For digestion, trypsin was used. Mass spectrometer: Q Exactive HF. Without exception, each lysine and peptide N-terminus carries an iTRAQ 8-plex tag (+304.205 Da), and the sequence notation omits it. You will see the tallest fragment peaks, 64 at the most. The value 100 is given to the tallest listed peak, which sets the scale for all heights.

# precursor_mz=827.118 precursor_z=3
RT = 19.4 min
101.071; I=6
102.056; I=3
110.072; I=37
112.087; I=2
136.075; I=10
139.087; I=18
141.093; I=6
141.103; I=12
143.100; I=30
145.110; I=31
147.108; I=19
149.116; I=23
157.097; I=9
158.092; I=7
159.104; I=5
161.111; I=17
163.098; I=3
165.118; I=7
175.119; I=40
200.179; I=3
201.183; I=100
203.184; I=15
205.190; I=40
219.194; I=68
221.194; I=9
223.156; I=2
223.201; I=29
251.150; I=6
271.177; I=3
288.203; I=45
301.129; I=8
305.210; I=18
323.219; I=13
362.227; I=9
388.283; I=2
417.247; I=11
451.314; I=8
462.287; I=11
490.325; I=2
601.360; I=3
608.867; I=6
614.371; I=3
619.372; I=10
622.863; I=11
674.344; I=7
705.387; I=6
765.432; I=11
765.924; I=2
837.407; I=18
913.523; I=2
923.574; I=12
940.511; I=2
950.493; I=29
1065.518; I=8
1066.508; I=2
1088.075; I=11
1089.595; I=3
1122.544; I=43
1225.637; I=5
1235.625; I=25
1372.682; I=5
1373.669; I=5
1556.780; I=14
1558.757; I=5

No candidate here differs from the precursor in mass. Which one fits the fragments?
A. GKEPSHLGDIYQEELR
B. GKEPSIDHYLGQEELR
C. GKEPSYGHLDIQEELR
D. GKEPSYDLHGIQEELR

A, which is GKEPSHLGDIYQEELR.

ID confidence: almost certain, 99%
Interpreted peaks:
101.071 → Q immonium
102.056 → E immonium
110.072 → H immonium
112.087 → R-17 immonium
136.075 → Y immonium
158.092 → y1-17
175.119 → y1
271.177 → y2-17
288.203 → y2
305.210 → intact tag
362.227 → b1
417.247 → y3
462.287 → b3^2
622.863 → b6^2
674.344 → y5
765.432 → b9^2
837.407 → y6
923.574 → b3
950.493 → y7
1065.518 → y8
1088.075 → b14-17^2
1122.544 → y9
1235.625 → y10
1372.682 → y11
1556.780 → y13